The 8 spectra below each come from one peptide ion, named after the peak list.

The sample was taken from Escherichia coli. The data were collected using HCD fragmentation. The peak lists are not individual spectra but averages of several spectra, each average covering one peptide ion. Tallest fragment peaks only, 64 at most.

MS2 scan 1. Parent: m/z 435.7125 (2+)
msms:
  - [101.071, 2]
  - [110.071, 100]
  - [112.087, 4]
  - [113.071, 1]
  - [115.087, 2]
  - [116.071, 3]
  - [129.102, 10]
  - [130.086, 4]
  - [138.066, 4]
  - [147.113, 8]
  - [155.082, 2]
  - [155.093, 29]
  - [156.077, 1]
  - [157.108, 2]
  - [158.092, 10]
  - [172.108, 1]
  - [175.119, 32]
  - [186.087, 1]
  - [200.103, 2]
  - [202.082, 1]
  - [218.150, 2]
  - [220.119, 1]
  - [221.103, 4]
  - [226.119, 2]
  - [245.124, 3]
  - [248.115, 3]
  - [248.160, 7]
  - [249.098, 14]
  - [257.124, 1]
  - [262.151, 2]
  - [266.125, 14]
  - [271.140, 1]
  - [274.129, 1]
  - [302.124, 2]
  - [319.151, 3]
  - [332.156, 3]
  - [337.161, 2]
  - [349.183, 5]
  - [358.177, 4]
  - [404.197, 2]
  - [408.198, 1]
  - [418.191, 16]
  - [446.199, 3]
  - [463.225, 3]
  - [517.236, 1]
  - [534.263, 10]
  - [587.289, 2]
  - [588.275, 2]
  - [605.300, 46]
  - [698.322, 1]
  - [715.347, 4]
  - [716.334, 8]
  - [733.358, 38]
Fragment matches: 175.12 [y1 +R] | 262.15 [y2 +S] | 349.18 [y3 +S] | 463.23 [y4 +N] | 534.26 [y5 +A] | 605.30 [y6 +A] | 733.36 [y7 +Q] | 266.13 [b2 +HQ] | 337.16 [b3 +A] | 408.20 [b4 +A] | 157.11 [y1-H2O] | 158.09 [y1-NH3] | 245.12 [y2-NH3] | 332.16 [y3-NH3] | 446.20 [y4-NH3] | 517.24 [y5-NH3] | 587.29 [y6-H2O] | 588.28 [y6-NH3] | 715.35 [y7-H2O] | 716.33 [y7-NH3] | 358.18 [y7-H2O++] | 248.12 [b2-H2O] | 249.10 [b2-NH3] | 319.15 [b3-H2O] | 172.11 [int. QA-CO] | 186.09 [int. AN] | 200.10 [int. QA] | 202.08 [int. NS] | 257.12 [int. AAN] | 271.14 [int. QAA] | 101.07 [imm Q] | 110.07 [imm H] | 112.09 [imm R-NH3]
Proposed peptide: HQAANSSR
Certainty: 99%
Calculated mass: 869.4104 Da
Bonds covered: 7 of 7

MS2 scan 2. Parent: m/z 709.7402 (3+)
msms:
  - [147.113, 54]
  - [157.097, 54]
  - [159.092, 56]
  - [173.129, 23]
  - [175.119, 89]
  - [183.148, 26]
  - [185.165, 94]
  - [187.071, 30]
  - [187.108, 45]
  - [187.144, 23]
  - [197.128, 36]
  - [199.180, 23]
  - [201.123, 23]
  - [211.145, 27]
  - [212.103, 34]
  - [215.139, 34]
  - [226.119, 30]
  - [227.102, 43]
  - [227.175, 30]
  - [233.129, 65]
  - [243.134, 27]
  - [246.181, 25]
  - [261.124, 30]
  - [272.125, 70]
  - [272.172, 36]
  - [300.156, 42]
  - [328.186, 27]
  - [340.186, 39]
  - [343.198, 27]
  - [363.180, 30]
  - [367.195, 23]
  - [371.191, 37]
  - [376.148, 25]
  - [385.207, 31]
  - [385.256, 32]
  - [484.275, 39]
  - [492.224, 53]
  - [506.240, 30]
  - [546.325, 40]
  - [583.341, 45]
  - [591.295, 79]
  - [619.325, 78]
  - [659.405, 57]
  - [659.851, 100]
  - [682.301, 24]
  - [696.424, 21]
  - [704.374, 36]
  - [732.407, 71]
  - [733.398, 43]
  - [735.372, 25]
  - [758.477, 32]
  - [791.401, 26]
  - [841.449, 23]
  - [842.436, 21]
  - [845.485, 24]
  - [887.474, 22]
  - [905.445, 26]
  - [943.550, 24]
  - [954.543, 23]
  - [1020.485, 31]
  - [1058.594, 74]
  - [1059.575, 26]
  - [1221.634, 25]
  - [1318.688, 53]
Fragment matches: 147.11 [y1 +K] | 246.18 [y2 +V] | 173.13 [y3++ +V] | 546.33 [y5 +SN] | 659.41 [y6 +L] | 758.48 [y7 +V] | 943.55 [y9 +GQ] | 1058.59 [y10 +N[Deamidated]] | 1221.63 [y11 +Y] | 1318.69 [y12 +P] | 659.85 [y12++] | 157.10 [b2 +GV] | 272.13 [b3 +D] | 371.19 [b4 +V] | 484.28 [b5 +L] | 583.34 [b6 +V] | 696.42 [b7 +I] | 343.20 [a4] | 328.19 [int. DVL] | 376.15 [int. PYN[Deamidated]]
Proposed peptide: GVDVLVIIPYN[Deamidated]GQVLSNVVK
Certainty: 99%
Calculated mass: 2126.1987 Da
Bonds covered: 16 of 19

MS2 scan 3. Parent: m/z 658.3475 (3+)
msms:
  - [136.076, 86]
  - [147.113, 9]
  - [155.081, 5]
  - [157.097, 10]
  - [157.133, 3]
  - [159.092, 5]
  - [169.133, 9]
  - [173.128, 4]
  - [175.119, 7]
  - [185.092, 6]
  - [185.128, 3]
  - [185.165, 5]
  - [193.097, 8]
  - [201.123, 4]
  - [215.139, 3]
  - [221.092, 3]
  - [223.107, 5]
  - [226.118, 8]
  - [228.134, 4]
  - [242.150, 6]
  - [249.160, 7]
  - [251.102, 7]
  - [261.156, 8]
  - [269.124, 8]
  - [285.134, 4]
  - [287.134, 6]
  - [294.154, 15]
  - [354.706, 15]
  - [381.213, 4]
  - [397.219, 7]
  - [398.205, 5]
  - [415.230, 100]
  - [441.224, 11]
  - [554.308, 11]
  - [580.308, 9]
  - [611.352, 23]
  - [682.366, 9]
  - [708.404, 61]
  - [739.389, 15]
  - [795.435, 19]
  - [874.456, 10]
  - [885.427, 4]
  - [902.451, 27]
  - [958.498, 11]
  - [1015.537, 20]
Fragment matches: 147.11 [y1 +K] | 261.16 [y2 +N] | 415.23 [y4 +PG] | 611.35 [y6 +PV] | 708.40 [y7 +P] | 354.71 [y7++] | 795.44 [y8 +S] | 958.50 [y9 +Y] | 157.10 [b2 +GV] | 294.15 [b3 +H] | 441.22 [b4 +F] | 554.31 [b5 +L] | 682.37 [b6 +Q] | 739.39 [b7 +G] | 902.45 [b8 +Y] | 1015.54 [b9 +L] | 397.22 [y4-H2O] | 398.21 [y4-NH3] | 885.43 [b8-NH3] | 874.46 [a8] | 155.08 [int. PG] | 185.09 [int. SP] | 193.10 [int. GY-CO] | 221.09 [int. GY] | 223.11 [int. YS-CO] | 242.15 [int. LQ] | 251.10 [int. YS] | 269.12 [int. PGN] | 285.13 [int. HF] | 381.21 [int. SPPV] | 136.08 [imm Y]
Proposed peptide: GVHFLQGYLYSPPVPGNK
Certainty: 99%
Calculated mass: 1972.0207 Da
Bonds covered: 14 of 17

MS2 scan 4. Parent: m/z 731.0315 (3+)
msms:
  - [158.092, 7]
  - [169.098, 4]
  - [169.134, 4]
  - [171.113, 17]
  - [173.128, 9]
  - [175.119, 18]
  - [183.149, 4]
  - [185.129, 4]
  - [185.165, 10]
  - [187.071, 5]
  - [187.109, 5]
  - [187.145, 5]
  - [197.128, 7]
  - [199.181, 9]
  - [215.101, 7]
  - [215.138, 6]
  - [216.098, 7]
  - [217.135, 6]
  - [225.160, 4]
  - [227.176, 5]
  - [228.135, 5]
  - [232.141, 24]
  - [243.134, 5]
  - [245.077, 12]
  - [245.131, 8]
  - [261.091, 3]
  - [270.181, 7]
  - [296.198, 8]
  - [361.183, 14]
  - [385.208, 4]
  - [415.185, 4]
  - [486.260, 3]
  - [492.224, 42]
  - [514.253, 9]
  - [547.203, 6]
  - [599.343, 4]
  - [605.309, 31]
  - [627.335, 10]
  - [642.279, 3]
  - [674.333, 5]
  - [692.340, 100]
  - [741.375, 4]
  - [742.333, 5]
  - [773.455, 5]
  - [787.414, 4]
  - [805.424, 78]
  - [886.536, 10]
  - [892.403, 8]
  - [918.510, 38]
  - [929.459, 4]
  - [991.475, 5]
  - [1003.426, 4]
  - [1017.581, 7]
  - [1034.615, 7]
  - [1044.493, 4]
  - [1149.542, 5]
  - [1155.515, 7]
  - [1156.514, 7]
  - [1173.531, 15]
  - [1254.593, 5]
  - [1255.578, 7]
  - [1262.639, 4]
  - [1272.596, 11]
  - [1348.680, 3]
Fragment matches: 175.12 [y1 +R] | 232.14 [y2 +G] | 361.18 [y3 +E] | 492.22 [y4 +M] | 605.31 [y5 +L] | 692.34 [y6 +S] | 805.42 [y7 +L] | 918.51 [y8 +I] | 1017.58 [y9 +V] | 1348.68 [y12 +SDE] | 171.11 [b2 +GL] | 270.18 [b3 +V] | 385.21 [b4 +D] | 514.25 [b5 +E] | 627.34 [b6 +I] | 158.09 [y1-NH3] | 674.33 [y6-H2O] | 787.41 [y7-H2O] | 1255.58 [b12-H2O] | 486.26 [a5] | 599.34 [a6] | 187.07 [int. EG] | 187.11 [int. VD-CO] | 199.18 [int. IL-CO] | 215.10 [int. VD] | 215.14 [int. EI-CO] | 217.14 [int. LM-CO] | 227.18 [int. IL] | 243.13 [int. EI] | 245.08 [int. DE] | 245.13 [int. LM] | 261.09 [int. ME]
Proposed peptide: GLVDEIN[Deamidated]TSDEVILSLMEGR
Certainty: 99%
Calculated mass: 2190.0726 Da
Bonds covered: 15 of 19

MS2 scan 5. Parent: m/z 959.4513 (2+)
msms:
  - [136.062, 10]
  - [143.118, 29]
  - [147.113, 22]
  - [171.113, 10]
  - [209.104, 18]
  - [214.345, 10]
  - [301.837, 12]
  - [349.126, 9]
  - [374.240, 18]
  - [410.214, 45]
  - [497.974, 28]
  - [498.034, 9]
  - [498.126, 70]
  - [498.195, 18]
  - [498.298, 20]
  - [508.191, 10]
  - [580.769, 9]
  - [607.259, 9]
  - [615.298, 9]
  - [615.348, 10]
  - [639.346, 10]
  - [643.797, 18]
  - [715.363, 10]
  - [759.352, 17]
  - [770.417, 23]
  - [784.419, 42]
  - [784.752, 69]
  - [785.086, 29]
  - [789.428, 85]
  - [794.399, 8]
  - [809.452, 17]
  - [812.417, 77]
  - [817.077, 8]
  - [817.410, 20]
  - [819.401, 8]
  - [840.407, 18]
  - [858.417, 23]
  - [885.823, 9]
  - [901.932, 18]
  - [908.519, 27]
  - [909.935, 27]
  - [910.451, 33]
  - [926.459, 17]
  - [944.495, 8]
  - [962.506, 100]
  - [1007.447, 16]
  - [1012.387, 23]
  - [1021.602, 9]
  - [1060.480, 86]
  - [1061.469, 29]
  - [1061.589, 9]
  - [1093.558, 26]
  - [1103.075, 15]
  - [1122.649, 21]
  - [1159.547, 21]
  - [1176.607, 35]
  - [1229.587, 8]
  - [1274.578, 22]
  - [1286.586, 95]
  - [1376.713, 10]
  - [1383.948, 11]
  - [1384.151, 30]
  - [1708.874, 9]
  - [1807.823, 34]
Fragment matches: 147.11 [y1 +K] | 508.19 [y4 +H[Phospho]SG] | 607.26 [y5 +V] | 1060.48 [y9] | 1159.55 [y10 +V] | 1274.58 [y11 +D] | 171.11 [b2 +GI] | 759.35 [b8] | 858.42 [b9 +V] | 840.41 [b9-H2O] | 143.12 [a2] | 1061.47 [y9 M+1]
Proposed peptide: GIEGSSLDVPENIVH[Phospho]SGK
Certainty: 90%
Calculated mass: 1916.8881 Da
Bonds covered: 7 of 17

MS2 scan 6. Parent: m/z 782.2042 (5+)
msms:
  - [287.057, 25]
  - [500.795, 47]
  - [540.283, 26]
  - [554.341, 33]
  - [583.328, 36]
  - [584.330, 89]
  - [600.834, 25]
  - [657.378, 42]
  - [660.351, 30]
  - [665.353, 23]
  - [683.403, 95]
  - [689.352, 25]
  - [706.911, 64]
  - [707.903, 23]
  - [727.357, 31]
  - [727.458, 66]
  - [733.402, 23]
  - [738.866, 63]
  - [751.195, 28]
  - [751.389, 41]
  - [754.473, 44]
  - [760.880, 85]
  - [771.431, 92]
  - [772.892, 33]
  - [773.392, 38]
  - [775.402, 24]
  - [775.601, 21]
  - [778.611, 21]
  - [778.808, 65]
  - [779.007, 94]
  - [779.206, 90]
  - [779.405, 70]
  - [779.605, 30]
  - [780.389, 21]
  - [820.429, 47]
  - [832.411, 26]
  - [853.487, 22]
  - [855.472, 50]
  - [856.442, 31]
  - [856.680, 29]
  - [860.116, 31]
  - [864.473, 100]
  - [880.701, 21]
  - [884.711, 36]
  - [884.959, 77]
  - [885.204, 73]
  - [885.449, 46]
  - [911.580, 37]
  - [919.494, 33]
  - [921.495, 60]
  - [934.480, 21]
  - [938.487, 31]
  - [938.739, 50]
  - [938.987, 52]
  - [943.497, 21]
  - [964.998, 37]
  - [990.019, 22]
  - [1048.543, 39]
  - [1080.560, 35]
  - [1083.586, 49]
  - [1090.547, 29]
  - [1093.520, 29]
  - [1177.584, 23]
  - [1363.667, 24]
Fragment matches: 500.80 [y8++] | 600.83 [y10++ +AE] | 657.38 [y11++ +L] | 706.91 [y12++ +V] | 771.43 [y13++ +E] | 864.47 [y14++ +W] | 921.50 [y15++ +N] | 990.02 [y16++ +H] | 660.35 [y16+++] | 779.41 [y19+++ +ELD] | 860.12 [y21+++ +LE] | 943.50 [y23+++ +HL] | 540.28 [b10++] | 665.35 [b12++ +HL] | 965.00 [b17++] | 689.35 [b18+++ +H] | 1090.55 [b19++ +N] | 832.41 [b21+++ +WE] | 855.47 [y14-H2O++] | 778.61 [precursor-H2O^5] | 778.81 [precursor-NH3^5] | 779.01 [precursor-NH3^5 M+1] | 779.21 [precursor-NH3^5 M+2]
Proposed peptide: GVSKLEVNHDHLLEELDHNWEVLAEPIQTVMRR
Certainty: 90%
Calculated mass: 3905.9847 Da
Bonds covered: 11 of 32

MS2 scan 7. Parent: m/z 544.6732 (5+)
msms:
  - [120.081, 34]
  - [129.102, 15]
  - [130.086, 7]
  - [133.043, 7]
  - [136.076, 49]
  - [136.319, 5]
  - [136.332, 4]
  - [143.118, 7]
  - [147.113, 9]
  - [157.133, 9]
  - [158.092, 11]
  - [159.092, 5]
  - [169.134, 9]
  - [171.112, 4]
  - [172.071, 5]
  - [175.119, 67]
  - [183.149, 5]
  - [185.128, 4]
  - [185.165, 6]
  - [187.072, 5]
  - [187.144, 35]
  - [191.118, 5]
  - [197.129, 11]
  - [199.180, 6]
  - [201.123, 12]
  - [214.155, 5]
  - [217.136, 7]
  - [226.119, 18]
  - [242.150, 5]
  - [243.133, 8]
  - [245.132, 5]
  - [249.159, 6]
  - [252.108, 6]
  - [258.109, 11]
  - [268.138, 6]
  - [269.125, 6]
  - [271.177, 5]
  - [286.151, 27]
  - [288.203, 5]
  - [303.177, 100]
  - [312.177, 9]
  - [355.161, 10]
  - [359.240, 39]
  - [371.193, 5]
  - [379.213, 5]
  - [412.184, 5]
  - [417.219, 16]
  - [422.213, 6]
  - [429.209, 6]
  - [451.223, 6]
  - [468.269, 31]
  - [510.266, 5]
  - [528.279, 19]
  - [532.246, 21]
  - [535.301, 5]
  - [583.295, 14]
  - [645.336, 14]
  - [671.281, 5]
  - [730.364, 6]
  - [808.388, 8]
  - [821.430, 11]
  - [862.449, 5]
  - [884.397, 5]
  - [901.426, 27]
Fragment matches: 175.12 [y1 +R] | 312.18 [y2 +H] | 468.27 [y4 +GV] | 583.30 [y5 +D] | 730.36 [y6 +F] | 901.43 [y8 +GN] | 451.22 [y8++] | 171.11 [b2 +GI] | 422.21 [b4 +HN] | 535.30 [b5 +L] | 821.43 [b8 +SQA] | 158.09 [y1-NH3] | 884.40 [y8-NH3] | 143.12 [a2] | 355.16 [int. PQE] | 412.18 [int. PQEG] | 671.28 [int. PQEGC[Carbamidomethyl]V] | 120.08 [imm F] | 133.04 [imm C(cam)]
Proposed peptide: GIHNLSQAPQEGC[Carbamidomethyl]VLTIGNFDGVHR
Certainty: 90%
Calculated mass: 2718.3296 Da
Bonds covered: 10 of 24

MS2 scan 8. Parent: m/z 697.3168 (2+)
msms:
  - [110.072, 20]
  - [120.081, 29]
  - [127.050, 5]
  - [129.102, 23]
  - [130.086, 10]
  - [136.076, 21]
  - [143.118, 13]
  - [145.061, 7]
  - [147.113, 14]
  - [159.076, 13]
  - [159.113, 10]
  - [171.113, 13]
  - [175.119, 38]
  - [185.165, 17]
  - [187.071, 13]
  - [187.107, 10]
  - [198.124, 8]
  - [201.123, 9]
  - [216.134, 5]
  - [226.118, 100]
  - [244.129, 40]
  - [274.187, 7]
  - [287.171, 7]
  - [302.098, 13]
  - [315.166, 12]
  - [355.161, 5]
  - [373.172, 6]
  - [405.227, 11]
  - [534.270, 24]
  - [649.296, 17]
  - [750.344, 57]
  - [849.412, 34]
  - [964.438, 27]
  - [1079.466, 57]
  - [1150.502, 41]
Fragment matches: 175.12 [y1 +R] | 274.19 [y2 +V] | 405.23 [y3 +M] | 534.27 [y4 +E] | 649.30 [y5 +D] | 750.34 [y6 +T] | 849.41 [y7 +V] | 964.44 [y8 +D] | 1079.47 [y9 +N[Deamidated]] | 1150.50 [y10 +A] | 145.06 [b2 +GS] | 244.13 [b3 +V] | 315.17 [b4 +A] | 127.05 [b2-H2O] | 226.12 [b3-H2O] | 216.13 [a3] | 287.17 [a4] | 143.12 [int. VA-CO] | 159.08 [int. AN[Deamidated]-CO] | 159.11 [int. SV-CO] | 171.11 [int. VA] | 187.07 [int. AN[Deamidated]] | 187.11 [int. SV] | 201.12 [int. VT] | 302.10 [int. AN[Deamidated]D] | 373.17 [int. SVAN[Deamidated]]
Proposed peptide: GSVAN[Deamidated]DVTDEMVR
Certainty: 99%
Calculated mass: 1392.6191 Da
Bonds covered: 11 of 12